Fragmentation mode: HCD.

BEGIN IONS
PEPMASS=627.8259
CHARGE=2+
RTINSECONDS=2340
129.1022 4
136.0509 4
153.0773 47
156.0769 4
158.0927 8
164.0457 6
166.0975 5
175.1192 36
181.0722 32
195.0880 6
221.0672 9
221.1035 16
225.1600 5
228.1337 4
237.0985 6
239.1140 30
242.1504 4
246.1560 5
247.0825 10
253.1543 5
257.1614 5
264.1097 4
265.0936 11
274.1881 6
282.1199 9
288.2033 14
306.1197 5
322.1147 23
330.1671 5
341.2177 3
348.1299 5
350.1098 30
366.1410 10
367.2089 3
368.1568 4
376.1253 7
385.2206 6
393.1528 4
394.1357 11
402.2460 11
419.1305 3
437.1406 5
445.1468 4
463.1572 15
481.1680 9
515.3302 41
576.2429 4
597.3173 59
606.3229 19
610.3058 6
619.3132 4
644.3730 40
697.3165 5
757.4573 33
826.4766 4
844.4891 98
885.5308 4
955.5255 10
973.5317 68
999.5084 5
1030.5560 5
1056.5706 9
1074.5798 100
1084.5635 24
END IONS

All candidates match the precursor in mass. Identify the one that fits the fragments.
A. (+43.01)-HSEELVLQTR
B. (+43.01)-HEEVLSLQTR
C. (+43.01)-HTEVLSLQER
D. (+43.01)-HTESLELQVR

D, namely (+43.01)-HTESLELQVR. Count of matched b and y ions: 3 for A, 3 for B, 6 for C and 11 for D.

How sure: 0.99
Ions assigned: 1074.58 y9; 844.49 y7; 973.53 y8; 153.08 a1; 515.33 y4; 644.37 y5; 175.12 y1; 757.46 y6; 181.07 b1; 402.25 y3; 955.53 y8-H2O; 1056.57 y9-H2O; 282.12 b2; 158.09 y1-NH3; 385.22 y3-NH3; 274.19 y2; 257.16 y2-NH3; 330.17 int ESL; 264.11 b2-H2O; 228.13 int QV; 242.15 int LQ; 826.48 y7-H2O; 393.15 b3-H2O; 619.31 p-NH3^2+; 341.22 int LQV